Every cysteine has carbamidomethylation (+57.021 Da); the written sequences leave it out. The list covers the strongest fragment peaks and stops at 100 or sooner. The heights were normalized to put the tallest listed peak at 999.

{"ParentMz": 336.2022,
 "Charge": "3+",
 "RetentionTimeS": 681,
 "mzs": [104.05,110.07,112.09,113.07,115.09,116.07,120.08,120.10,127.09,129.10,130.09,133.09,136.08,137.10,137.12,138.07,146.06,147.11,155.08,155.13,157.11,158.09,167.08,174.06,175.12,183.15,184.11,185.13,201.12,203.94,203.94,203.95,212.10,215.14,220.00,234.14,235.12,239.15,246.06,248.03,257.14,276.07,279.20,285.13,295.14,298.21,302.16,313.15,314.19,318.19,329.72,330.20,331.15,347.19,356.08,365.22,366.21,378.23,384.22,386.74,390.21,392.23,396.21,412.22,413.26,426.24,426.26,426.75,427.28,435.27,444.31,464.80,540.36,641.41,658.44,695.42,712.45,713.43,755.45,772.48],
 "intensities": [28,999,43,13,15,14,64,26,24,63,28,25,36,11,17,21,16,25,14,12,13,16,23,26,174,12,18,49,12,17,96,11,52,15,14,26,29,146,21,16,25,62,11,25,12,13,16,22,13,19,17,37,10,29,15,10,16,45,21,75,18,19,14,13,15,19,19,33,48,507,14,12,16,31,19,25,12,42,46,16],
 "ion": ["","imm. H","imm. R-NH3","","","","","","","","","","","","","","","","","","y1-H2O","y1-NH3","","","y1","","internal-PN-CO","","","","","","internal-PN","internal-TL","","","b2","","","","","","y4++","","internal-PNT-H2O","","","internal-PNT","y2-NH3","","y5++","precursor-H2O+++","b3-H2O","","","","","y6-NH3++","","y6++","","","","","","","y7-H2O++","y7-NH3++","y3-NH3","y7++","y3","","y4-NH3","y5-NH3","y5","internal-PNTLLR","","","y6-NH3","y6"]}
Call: HPNTLLRR
Match probability: 99%
Alternative assignments: nothing close
Modifications: none
Matched intensity: 64%
Source protein: DNA-directed RNA polymerase I subunit RPA1 (POLR1A, O95602)
Residues: 1079-1086
Taxon: Homo sapiens
Neutral mass: 1005.585 Da
Order taken from the database: L6-R7

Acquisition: Origin (species): Homo sapiens. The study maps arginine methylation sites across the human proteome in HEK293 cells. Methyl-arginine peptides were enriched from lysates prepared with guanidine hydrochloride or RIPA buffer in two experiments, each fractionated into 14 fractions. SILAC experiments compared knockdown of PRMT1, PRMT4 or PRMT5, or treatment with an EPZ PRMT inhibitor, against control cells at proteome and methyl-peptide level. The sample: strain: HEK293; material: cells; method: SILAC labelling; fraction: 09. Proteolysis: trypsin. Note that fragmentation was by HCD.